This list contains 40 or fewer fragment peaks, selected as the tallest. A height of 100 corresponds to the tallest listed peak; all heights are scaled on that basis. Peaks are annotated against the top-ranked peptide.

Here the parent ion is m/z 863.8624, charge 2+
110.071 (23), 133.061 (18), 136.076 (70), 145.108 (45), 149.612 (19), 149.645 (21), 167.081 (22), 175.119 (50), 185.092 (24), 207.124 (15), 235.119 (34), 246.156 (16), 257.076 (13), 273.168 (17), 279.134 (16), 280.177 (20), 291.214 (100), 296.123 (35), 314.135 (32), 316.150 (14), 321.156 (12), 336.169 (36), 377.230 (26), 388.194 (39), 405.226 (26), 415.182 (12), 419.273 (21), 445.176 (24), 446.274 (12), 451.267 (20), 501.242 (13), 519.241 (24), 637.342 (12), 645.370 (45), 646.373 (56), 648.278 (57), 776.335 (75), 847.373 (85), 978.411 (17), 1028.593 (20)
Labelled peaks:
* 847.37 = b6
* 776.34 = b5
* 648.28 = b4
* 145.11 = cleaved tag
* 388.19 = b2
* 296.12 = internal PSE-H2O
* 314.14 = internal PSE
* 445.18 = internal PSEM
* 519.24 = b3
* 133.06 = y1
* 978.41 = b7
* 273.17 = b1
* 415.18 = internal TPSE
Putative IDs:
1. [iTRAQ4plex]-QDMEQAMTPSEMAN [99%]
Mods: an iTRAQ 4-plex tag on the N-terminus
Calculated monoisotopic mass: 1725.7130 Da
Precursor error: -1.6 ppm
Bond coverage: 8 of 13
From protein: ADP-ribosylation factor-like protein 1 (Arl1, P61211)
Position in protein: 128-141
Precursor neutral mass: 1725.710 Da

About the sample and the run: This sample is of Mus musculus origin. The sample: material: sperm; itraq mix: Cmtm4 knockout and wild type. Proteins were cut into peptides with trypsin. Recorded on Q Exactive.